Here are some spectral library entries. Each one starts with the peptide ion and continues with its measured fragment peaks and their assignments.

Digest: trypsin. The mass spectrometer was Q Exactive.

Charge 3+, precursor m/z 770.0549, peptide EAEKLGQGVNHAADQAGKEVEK
105.065/137
110.071/268 <H immonium>
129.102/956 <y1-H2O+>
136.075/185
147.112/252 <y1+>
173.092/202 <a2+>
175.119/151
201.086/271 <b2+>
216.097/560
240.133/479
258.144/325 <y2-H2O+>
276.154/231 <y2+>
330.129/157 <b3+>
375.224/180 <y3+>
424.144/285
504.267/172 <y4+>
545.314/247
551.272/213
553.191/141
553.293/244 <b5-H2O+>
559.295/131
559.790/177
568.301/129
571.306/284 <b5+>
582.290/202 <b11++>
617.815/154 <b12++>
618.306/127
641.820/129 <y12++>
660.681/153
674.354/447
689.379/233 <y6+>
745.393/717
752.317/161
753.330/237
758.369/270
761.357/136
761.852/191
764.046/579 <p-H2O+++>
764.382/999 <p-NH3+++>
777.382/233
832.399/157 <y16-NH3++>
850.385/168
858.467/415
860.918/166 <y17-NH3++>
861.415/219 <y17-NH3++ iso1>
869.423/787 <y17++>
871.450/180 <y8-NH3+>
888.472/231 <y8+>
917.461/191 <y18-NH3++>
925.966/579 <y18++>
986.528/268
990.025/127 <y19++>
990.527/176 <y19++ iso1>
995.511/132
1002.367/132
1003.500/321 <y9+>
1026.516/216 <b10+>
1054.546/162 <y20++>
1074.534/494 <y10+>
1112.466/199
1115.574/190
1145.567/324 <y11+>
1306.601/127
1323.620/256
Assignment confidence: almost certain

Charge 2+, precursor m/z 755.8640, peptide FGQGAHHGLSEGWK
101.071/196 <Q immonium>
110.071/136 <H immonium>
120.081/277 <F immonium>
129.102/474 <y1-H2O+>
130.086/368 <y1-NH3+>
147.113/692 <y1+>
159.092/732 <W immonium>
205.098/149 <b2+>
216.113/94 <internal GW-CO>
222.125/81
244.108/82 <internal GW>
288.171/82
333.155/100 <b3+>
333.193/331 <y2+>
359.174/80
390.214/666 <y3+>
416.194/158
444.193/94 <b5-NH3+>
457.233/80 <y8++>
519.259/148 <y4+>
524.246/87
525.761/179 <y9++>
553.253/108
561.268/114
570.279/364 <a6+>
571.274/81
580.773/90 <b12-H2O++>
581.261/210 <b12-NH3++>
589.779/526
598.274/619 <b6+>
606.289/380 <y5+>
644.812/148 <y12-H2O++>
645.306/375 <y12-NH3++>
653.818/129 <y12++>
660.313/92
668.815/299
682.329/500 <y13++>
683.309/110
707.339/273 <a7+>
719.369/140 <y6+>
735.332/454 <b7+>
738.350/105
746.859/487 <p-H2O++>
747.357/536 <p-NH3++>
767.346/112
776.393/999 <y7+>
792.353/167 <b8+>
846.387/79
877.438/131 <a9+>
905.437/305 <b9+>
913.452/983 <y8+>
974.453/165 <b10-H2O+>
992.468/109 <b10+>
1032.477/124
1050.508/566 <y9+>
1093.510/82
1103.504/129 <b11-H2O+>
1121.521/413 <b11+>
1160.537/135 <b12-H2O+>
1161.515/98 <b12-NH3+>
1178.545/854 <b12+>
1336.614/152 <a13+>
1364.612/216 <b13+>
1382.625/82
Assignment confidence: almost certain